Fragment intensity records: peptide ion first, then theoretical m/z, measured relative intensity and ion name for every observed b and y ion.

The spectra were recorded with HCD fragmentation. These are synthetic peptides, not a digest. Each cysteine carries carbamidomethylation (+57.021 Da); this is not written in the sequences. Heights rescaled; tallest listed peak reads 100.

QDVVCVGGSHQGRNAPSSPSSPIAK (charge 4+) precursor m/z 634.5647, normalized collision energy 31
147.113 25 y1
218.150 28 y2
244.093 26 b2
343.161 19 b3
350.205 19 y7²⁺
393.721 4 y8²⁺
428.287 12 y4
442.230 5 b4
485.764 7 y10²⁺
515.319 7 y5
545.285 11 y16³⁺
574.296 4 y17³⁺
593.303 11 y18³⁺
602.351 9 y6
612.310 58 y19³⁺
645.333 47 y20³⁺
684.865 18 y14²⁺
698.676 100 y21³⁺
731.699 42 y22³⁺
747.847 5 b14²⁺
748.894 19 y15²⁺
764.722 9 y23³⁺
786.436 7 y8
803.064 7 y24³⁺
817.424 11 y16²⁺
831.892 4 b16²⁺
860.940 5 y17²⁺
873.468 7 y9
889.451 12 y18²⁺
917.961 61 y19²⁺
967.496 23 y20²⁺
970.520 18 y10
1047.511 11 y21²⁺

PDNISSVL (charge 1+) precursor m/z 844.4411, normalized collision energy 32
213.087 14 b2
327.130 100 b3
440.214 29 b4
527.246 14 b5
614.278 8 b6
713.346 4 b7

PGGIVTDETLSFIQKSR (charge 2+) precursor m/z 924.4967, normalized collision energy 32
155.081 27 b2
175.119 38 y1
212.103 100 b3
262.151 26 y2
325.187 29 b4
390.246 27 y3
424.255 13 b5
518.305 32 y4
525.303 4 b6
604.835 3 y10²⁺
631.389 23 y5
640.330 9 b7
712.873 8 y12²⁺
778.457 29 y6
847.460 6 y15²⁺
865.489 72 y7
870.420 4 b9

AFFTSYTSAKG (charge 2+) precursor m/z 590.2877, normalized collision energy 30
204.134 15 y2
219.113 75 b2
275.171 7 y3
362.203 15 y4
366.181 11 b3
463.251 20 y5
467.229 7 b4
481.235 9 y9²⁺
626.314 23 y6
713.346 64 y7
814.394 86 y8
961.463 100 y9
1108.531 4 y10

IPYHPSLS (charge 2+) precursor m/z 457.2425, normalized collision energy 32
106.050 29 y1
110.071 100 immonium H
211.144 8 b2
219.134 23 y2
306.166 5 y3
348.179 15 b6²⁺
403.219 56 y4
511.266 17 b4
540.278 27 y5
695.351 36 b6
703.341 12 y6
800.394 70 y7

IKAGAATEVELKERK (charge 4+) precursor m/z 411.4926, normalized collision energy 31
147.113 8 y1
221.145 5 b5²⁺
242.186 10 b2
256.663 3 b6²⁺
280.679 7 y4²⁺
303.214 16 y2
307.187 2 b7²⁺
313.223 2 b3
337.221 43 y5²⁺
370.245 2 b4
377.884 9 y9³⁺
401.563 1 y10³⁺
401.743 26 y6²⁺
432.257 42 y3
441.282 22 b5
451.277 100 y7²⁺
467.928 4 y13³⁺
499.619 4 b14³⁺
510.626 30 y14³⁺
512.319 19 b6
515.798 82 y8²⁺
560.352 44 y4
566.322 99 y9²⁺
601.841 24 y10²⁺
613.367 3 b7
637.359 6 y11²⁺
665.870 17 y12²⁺
673.436 36 y5
701.388 14 y13²⁺
742.409 2 b8
802.478 34 y6
901.547 18 y7
1030.589 3 y8
1131.637 1 y9

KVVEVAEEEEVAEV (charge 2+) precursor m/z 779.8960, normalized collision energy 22
118.086 4 y1
228.171 2 b2
247.129 44 y2
318.166 48 y3
327.239 11 b3
417.234 11 y4
456.282 12 b4
507.261 5 b9²⁺
546.277 5 y5
555.350 33 b5
571.782 57 b10²⁺
621.317 99 b11²⁺
626.387 16 b6
656.835 97 b12²⁺
675.320 3 y6
721.357 100 b13²⁺
755.430 19 b7
804.362 4 y7
884.472 13 b8
933.405 5 y8
1004.442 7 y9
1013.515 15 b9
1103.510 2 y10
1142.558 62 b10
1232.553 2 y11
1241.626 89 b11
1312.663 71 b12
1441.706 6 b13

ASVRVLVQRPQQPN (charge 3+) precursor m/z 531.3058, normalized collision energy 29
133.061 5 y1
230.114 44 y2
313.703 2 b6²⁺
363.237 1 b7²⁺
505.317 9 b9²⁺
513.314 2 b5
553.843 1 b10²⁺
617.873 27 b11²⁺
626.398 14 b6
681.902 100 b12²⁺
725.467 3 b7
867.443 2 y7